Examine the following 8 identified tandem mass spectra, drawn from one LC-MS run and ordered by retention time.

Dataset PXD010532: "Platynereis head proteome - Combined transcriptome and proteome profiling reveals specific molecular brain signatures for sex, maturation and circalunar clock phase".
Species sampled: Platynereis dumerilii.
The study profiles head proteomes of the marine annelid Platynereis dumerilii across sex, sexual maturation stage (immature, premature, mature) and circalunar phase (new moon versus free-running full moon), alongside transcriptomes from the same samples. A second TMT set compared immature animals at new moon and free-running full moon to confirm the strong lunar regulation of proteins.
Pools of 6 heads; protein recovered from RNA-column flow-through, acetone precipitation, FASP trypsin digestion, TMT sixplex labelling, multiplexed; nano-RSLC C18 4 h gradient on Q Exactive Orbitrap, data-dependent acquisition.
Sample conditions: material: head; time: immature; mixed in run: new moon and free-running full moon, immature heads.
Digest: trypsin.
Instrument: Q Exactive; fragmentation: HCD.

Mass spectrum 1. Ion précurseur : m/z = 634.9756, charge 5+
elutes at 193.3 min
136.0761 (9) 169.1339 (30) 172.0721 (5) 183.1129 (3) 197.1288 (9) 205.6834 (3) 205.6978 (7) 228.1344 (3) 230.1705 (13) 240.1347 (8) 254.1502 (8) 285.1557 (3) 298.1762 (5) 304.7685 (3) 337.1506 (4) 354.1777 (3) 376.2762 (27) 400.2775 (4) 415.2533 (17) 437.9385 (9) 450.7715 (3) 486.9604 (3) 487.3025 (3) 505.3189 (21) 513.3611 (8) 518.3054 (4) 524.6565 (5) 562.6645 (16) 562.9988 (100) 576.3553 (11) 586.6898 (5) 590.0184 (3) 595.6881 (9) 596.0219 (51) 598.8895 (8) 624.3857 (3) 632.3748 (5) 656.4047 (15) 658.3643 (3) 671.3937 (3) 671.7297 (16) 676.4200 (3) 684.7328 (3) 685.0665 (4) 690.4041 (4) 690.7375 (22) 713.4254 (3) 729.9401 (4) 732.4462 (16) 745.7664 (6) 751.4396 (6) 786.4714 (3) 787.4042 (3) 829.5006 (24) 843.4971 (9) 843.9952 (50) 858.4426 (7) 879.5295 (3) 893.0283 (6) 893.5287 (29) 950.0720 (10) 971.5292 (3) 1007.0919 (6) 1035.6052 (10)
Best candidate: [TMT6plex]-K[TMT6plex]K[TMT6plex]HDDFLDVLNGLSAPVGAEK[TMT6plex] via the M+1 peak (0.99)
Molecular formula: C132[13C]16H241N31[15N]4O40; Intensity explained: 75%; Protein: Myohemerythrin (A0A411F675)
Marked peaks: PV-CO internal 169.1339, NG internal 172.0721, PV internal 197.1288, LN internal 228.1344, tag ion 230.1705, PVG internal 254.1502, LNG internal 285.1557, y1 376.2762, y6^2 415.2533, b5^3 437.9385, y7^2 450.7715, b6^3 486.9604, y2 505.3189, b7^3 524.6565, b8^3 562.9988, y3 576.3553, b9^3 596.0219, b4^2 598.8895, b5^2 656.4047, b11^3 671.7297, b12^3 690.7375, b6^2 729.9401, y5 732.4462, y6 829.5006, b8^2 843.9952, b9^2 893.5287, b10^2 950.0720, b11^2 1007.0919, b12^2 1035.6052

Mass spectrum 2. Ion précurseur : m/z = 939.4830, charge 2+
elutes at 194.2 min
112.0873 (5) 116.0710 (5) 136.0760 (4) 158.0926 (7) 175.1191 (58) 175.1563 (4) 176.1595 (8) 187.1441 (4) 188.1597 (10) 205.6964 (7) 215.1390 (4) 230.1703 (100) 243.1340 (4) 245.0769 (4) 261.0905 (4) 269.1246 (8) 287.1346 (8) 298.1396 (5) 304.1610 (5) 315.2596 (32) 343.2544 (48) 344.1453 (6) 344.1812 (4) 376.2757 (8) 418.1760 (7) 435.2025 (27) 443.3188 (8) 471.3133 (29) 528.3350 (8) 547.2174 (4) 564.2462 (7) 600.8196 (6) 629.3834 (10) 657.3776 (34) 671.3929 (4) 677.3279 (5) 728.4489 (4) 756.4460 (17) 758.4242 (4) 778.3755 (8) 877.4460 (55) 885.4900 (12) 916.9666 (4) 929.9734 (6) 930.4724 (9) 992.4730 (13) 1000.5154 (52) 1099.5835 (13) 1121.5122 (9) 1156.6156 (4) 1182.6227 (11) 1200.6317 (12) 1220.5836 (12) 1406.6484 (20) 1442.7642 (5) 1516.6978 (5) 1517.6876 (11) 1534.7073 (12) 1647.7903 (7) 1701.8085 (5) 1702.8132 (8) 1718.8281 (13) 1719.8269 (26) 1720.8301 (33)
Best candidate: [TMT6plex]-LQGEVEDVTIEMER via the M+1 peak (0.99)
Molecular formula: C76[13C]4H134N19[15N]O29S; Intensity explained: 81%; Protein: Myosin (A0A023PPQ5)
Marked peaks: imm(R-NH3) 112.0873, y1-NH3 158.0926, y1 175.1191, TI-CO internal 187.1441, TI internal 215.1390, tag ion 230.1703, IE internal 243.1340, ED internal 245.0769, EM internal 261.0905, y2-NH3 287.1346, y2 304.1610, a1 315.2596, b1 343.2544, VED internal 344.1453, TIE internal 344.1812, y3-NH3 418.1760, y3 435.2025, a2 443.3188, b2 471.3133, b3 528.3350, y4-NH3 547.2174, y4 564.2462, a4 629.3834, b4 657.3776, y5 677.3279, a5 728.4489, b5 756.4460, y6 778.3755, y7 877.4460, b6 885.4900, precursor-H2O^2 929.9734, precursor-NH3^2 930.4724, y8 992.4730, b7 1000.5154, b8 1099.5835, y9 1121.5122, b9-H2O 1182.6227, b9 1200.6317, y10 1220.5836, y12 1406.6484, b11 1442.7642, y13-H2O 1516.6978, y13-NH3 1517.6876, y13 1534.7073

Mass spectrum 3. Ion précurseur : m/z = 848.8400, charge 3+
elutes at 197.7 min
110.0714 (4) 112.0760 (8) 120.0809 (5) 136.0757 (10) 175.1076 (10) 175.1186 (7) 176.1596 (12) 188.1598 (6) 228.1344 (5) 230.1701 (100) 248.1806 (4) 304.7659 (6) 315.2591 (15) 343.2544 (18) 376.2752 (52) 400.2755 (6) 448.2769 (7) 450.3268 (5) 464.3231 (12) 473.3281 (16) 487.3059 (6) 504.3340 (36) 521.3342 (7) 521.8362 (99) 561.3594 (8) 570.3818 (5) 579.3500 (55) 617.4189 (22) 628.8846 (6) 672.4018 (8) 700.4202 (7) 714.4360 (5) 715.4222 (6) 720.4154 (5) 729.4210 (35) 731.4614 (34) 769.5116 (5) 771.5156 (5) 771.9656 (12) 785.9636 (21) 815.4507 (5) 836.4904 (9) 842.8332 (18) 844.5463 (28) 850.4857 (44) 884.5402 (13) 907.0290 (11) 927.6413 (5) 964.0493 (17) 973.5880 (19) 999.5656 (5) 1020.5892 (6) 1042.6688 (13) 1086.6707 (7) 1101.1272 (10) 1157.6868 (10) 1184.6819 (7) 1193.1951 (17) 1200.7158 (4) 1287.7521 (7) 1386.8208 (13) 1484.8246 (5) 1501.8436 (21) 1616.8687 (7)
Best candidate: [TMT6plex]-IGGLK[TMT6plex]N[Deamidated]DVSNLELNLQK[TMT6plex] via the M+1 peak (0.90)
Molecular formula: C104[13C]12H198N25[15N]3O34; Intensity explained: 79%; Protein: Myosin (A0A023PPQ5)
Marked peaks: NL internal 228.1344, tag ion 230.1701, a1 315.2591, b1 343.2544, y1 376.2752, b2 400.2755, b5^2 464.3231, y2 504.3340, b6^2 521.8362, b4 570.3818, b7^2 579.3500, y3 617.4189, b8^2 628.8846, b9^2 672.4018, y4-NH3 714.4360, b10-H2O^2 720.4154, b10^2 729.4210, y4 731.4614, b11^2 785.9636, precursor-NH3^3 842.8332, y5 844.5463, b12^2 850.4857, b13^2 907.0290, b5 927.6413, b14^2 964.0493, y6 973.5880, b15^2 1020.5892, b6 1042.6688, y7 1086.6707, y16^2 1101.1272, b7 1157.6868, y8 1200.7158, y9 1287.7521, y10 1386.8208, y11-NH3 1484.8246, y11 1501.8436, y12 1616.8687

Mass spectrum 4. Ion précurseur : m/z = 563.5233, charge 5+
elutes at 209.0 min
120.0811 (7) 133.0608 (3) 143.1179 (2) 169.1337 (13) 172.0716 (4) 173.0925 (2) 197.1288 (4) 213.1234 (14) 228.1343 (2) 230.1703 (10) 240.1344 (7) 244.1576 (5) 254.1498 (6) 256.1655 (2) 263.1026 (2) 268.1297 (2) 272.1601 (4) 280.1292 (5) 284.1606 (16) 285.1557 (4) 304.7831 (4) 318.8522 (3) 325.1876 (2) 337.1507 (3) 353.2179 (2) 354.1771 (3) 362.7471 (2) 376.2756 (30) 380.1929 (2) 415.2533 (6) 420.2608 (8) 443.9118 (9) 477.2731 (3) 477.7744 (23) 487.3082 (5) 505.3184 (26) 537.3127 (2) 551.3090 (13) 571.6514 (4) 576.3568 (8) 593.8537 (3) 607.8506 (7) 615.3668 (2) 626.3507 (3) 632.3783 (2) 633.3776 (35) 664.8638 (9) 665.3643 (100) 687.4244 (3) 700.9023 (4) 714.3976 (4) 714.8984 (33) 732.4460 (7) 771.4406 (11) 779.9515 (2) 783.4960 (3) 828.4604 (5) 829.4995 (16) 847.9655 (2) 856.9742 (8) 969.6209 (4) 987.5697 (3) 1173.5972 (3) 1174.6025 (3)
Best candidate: [TMT6plex]-K[TMT6plex]HDDFLDVLNGLSAPVGAEK[TMT6plex] via the M+1 peak (0.99)
Molecular formula: C118[13C]12H209N28[15N]3O37; Intensity explained: 79%; Protein: Myohemerythrin (A0A411F675)
Marked peaks: imm(F) 120.0811, PV-CO internal 169.1337, NG internal 172.0716, PV internal 197.1288, LN internal 228.1343, tag ion 230.1703, y2-H2O^2 244.1576, PVG internal 254.1498, DF internal 263.1026, LSA internal 272.1601, LNG internal 285.1557, b4^3 318.8522, APVG internal 325.1876, b2^2 362.7471, y1 376.2756, y6^2 415.2533, b3^2 420.2608, b7^3 443.9118, b4^2 477.7744, y2-H2O 487.3082, y2 505.3184, b5^2 551.3090, b11^3 571.6514, y3 576.3568, b6^2 607.8506, y4-H2O 615.3668, y4 633.3776, b7^2 665.3643, b8^2 714.8984, y5 732.4460, b9^2 771.4406, b10^2 828.4604, y6 829.4995, b11-H2O^2 847.9655, b11^2 856.9742, y8 987.5697

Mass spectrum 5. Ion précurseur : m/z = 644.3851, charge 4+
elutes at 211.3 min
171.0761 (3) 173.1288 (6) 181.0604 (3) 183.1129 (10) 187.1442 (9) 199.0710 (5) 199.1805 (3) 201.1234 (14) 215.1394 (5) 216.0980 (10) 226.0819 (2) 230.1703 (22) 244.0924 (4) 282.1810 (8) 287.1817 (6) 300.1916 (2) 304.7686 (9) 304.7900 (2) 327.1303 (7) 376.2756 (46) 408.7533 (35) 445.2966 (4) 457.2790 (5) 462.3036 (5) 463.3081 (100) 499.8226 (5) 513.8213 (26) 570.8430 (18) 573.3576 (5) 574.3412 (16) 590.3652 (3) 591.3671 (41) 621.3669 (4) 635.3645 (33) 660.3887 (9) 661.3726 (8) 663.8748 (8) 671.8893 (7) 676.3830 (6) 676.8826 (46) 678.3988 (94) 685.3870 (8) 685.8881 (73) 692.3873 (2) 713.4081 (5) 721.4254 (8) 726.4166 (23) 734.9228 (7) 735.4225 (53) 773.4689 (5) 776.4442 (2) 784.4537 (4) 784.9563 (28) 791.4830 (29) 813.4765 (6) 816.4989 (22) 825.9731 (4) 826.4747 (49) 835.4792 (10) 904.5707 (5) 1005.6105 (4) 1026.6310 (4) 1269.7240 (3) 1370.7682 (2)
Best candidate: [TMT6plex]-NK[TMT6plex]DPINETVVTLLSQSK[TMT6plex] via the M+1 peak (0.99)
Molecular formula: C105[13C]12H200N25[15N]3O35; Intensity explained: 89%; Protein: Myosin (A0A023PPQ5)
Marked peaks: TV-CO internal 173.1288, TV-H2O internal 183.1129, TL-CO internal 187.1442, TV internal 201.1234, TL internal 215.1394, SQ internal 216.0980, NE-H2O internal 226.0819, tag ion 230.1703, NE internal 244.0924, TVV-H2O internal 282.1810, y3-H2O^2 287.1817, TVV internal 300.1916, y1 376.2756, b3^2 408.7533, y2-H2O 445.2966, b4^2 457.2790, y2 463.3081, b5^2 513.8213, b6^2 570.8430, y3-H2O 573.3576, y3-NH3 574.3412, y3 591.3671, b7^2 635.3645, y4-H2O 660.3887, y4-NH3 661.3726, b8-H2O^2 676.8826, y4 678.3988, b8^2 685.8881, b9-H2O^2 726.4166, b9^2 735.4225, y5-H2O 773.4689, b10-NH3^2 776.4442, b10^2 784.9563, y5 791.4830, b3 816.4989, b11-H2O^2 826.4747, b11^2 835.4792, y6 904.5707, y7 1005.6105, b5 1026.6310, b7 1269.7240, b8 1370.7682

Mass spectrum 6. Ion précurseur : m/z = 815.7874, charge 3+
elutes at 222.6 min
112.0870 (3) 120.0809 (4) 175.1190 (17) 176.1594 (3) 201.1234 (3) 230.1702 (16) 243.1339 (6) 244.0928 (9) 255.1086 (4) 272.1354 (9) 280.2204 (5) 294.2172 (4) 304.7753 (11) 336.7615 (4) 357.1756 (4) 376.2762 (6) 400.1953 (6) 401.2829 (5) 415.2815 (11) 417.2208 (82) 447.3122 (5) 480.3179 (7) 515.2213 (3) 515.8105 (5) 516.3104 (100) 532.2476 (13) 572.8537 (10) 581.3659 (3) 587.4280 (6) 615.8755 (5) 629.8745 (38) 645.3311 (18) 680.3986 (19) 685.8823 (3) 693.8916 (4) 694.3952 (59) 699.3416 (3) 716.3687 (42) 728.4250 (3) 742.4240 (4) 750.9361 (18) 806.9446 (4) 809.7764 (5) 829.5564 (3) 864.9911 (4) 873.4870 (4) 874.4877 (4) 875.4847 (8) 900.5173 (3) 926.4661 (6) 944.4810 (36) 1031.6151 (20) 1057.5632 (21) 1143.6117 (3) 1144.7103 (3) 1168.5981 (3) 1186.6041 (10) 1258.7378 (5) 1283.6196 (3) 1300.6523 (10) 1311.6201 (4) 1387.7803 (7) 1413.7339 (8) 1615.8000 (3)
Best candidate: [TMT6plex]-K[TMT6plex]LESDINELEVALDGANR via the M+1 peak (0.99)
Molecular formula: C99[13C]8H180N26[15N]2O36; Intensity explained: 84%; Protein: Myosin (A0A023PPQ5)
Marked peaks: imm(R-NH3) 112.0870, y1 175.1190, tag ion 230.1702, LE internal 243.1339, NE internal 244.0928, y2-NH3 272.1354, b1^2 294.2172, INE internal 357.1756, y4-NH3 400.1953, b3^2 415.2815, y4 417.2208, y5-NH3 515.2213, b5^2 516.3104, y5 532.2476, b6^2 572.8537, b1 587.4280, b7^2 629.8745, y6 645.3311, b8-NH3^2 685.8823, b8^2 694.3952, y7-NH3 699.3416, y7 716.3687, b9-NH3^2 742.4240, b9^2 750.9361, b10-NH3^2 806.9446, precursor-NH3^3 809.7764, b3 829.5564, b11^2 864.9911, b12^2 900.5173, y9-H2O 926.4661, y9 944.4810, b5 1031.6151, y10 1057.5632, y11-H2O 1168.5981, y11 1186.6041, b7 1258.7378, y12-NH3 1283.6196, y12 1300.6523, b8 1387.7803, y13 1413.7339, y15 1615.8000

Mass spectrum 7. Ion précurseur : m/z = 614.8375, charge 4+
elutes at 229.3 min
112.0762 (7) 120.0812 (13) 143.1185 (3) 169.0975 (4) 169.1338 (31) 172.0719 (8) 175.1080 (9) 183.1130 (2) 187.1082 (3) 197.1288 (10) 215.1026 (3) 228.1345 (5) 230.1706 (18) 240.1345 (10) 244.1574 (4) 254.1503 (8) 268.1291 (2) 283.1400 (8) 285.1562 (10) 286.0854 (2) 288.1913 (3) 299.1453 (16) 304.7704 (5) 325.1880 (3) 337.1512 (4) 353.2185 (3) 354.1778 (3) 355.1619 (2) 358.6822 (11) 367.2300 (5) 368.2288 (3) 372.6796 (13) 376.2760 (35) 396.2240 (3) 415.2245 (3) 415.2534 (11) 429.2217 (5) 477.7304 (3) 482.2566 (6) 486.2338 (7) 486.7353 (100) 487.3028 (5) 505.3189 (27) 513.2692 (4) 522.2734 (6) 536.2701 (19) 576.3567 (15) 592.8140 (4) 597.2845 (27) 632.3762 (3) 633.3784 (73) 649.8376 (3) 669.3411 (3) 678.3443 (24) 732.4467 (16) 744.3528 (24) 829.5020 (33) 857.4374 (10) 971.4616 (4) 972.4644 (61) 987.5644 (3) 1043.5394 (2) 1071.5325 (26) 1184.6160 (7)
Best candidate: [TMT6plex]-HDDFLDVLNGLSAPVGAEK[TMT6plex] via the M+1 peak (0.99)
Molecular formula: C104[13C]8H177N25[15N]2O34; Intensity explained: 86%; Protein: Myohemerythrin (A0A411F675)
Marked peaks: imm(F) 120.0812, AP internal 169.0975, PV-CO internal 169.1338, NG internal 172.0719, DV-CO internal 187.1082, PV internal 197.1288, DV internal 215.1026, LN internal 228.1345, tag ion 230.1706, y2-H2O^2 244.1574, PVG internal 254.1503, LNG internal 285.1562, b3^2 299.1453, APVG internal 325.1880, b1 367.2300, b4^2 372.6796, y1 376.2760, y6^2 415.2534, b5^2 429.2217, b6-H2O^2 477.7304, b2 482.2566, b6^2 486.7353, y2 505.3189, b7^2 536.2701, y3 576.3567, b8^2 592.8140, b3 597.2845, y4 633.3784, b9^2 649.8376, b10-H2O^2 669.3411, b10^2 678.3443, y5 732.4467, b4 744.3528, y6 829.5020, b5 857.4374, b6 972.4644, y8 987.5644, a7 1043.5394, b7 1071.5325, b8 1184.6160

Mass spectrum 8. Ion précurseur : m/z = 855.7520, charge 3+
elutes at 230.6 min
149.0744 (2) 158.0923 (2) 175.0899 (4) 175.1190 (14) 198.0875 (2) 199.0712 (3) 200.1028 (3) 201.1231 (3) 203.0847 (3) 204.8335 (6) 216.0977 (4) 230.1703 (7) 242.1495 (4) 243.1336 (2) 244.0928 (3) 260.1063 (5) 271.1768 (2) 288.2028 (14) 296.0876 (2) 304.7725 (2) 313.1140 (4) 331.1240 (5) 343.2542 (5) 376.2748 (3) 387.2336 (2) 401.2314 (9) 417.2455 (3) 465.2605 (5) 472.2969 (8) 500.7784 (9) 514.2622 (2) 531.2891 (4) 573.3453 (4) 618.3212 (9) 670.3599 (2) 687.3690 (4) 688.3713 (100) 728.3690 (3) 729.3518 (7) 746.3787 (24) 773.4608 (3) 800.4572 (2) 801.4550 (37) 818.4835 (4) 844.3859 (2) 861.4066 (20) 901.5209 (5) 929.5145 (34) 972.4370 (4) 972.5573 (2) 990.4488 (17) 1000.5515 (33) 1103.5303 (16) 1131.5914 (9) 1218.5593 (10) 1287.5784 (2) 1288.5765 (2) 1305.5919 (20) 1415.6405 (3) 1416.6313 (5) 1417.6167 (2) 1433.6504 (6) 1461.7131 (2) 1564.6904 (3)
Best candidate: [TMT6plex]-LETDIQAMQSDLEDQSNELR via the M+1 peak (0.99)
Molecular formula: C102[13C]4H175N28[15N]O42S; Intensity explained: 89%; Protein: Myosin (A0A023PPQ5)
Marked peaks: y1-NH3 158.0923, AM-CO internal 175.0899, y1 175.1190, QS-H2O internal 198.0875, QA internal 200.1028, AM internal 203.0847, QS internal 216.0977, tag ion 230.1703, IQ internal 242.1495, LE internal 243.1336, DQ internal 244.0928, MQ internal 260.1063, y2-NH3 271.1768, y2 288.2028, QSD-H2O internal 313.1140, QSD internal 331.1240, b1 343.2542, y3 417.2455, b2 472.2969, y4-NH3 514.2622, y4 531.2891, b3 573.3453, y5 618.3212, b4-H2O 670.3599, b4 688.3713, y6-H2O 728.3690, y6-NH3 729.3518, y6 746.3787, a5 773.4608, b5 801.4550, y7-NH3 844.3859, y7 861.4066, a6 901.5209, b6 929.5145, y8-H2O 972.4370, a7 972.5573, y8 990.4488, b7 1000.5515, y9 1103.5303, b8 1131.5914, y10 1218.5593, y11-H2O 1287.5784, y11-NH3 1288.5765, y11 1305.5919, y12-H2O 1415.6405, y12-NH3 1416.6313, y12 1433.6504, b11 1461.7131, y13 1564.6904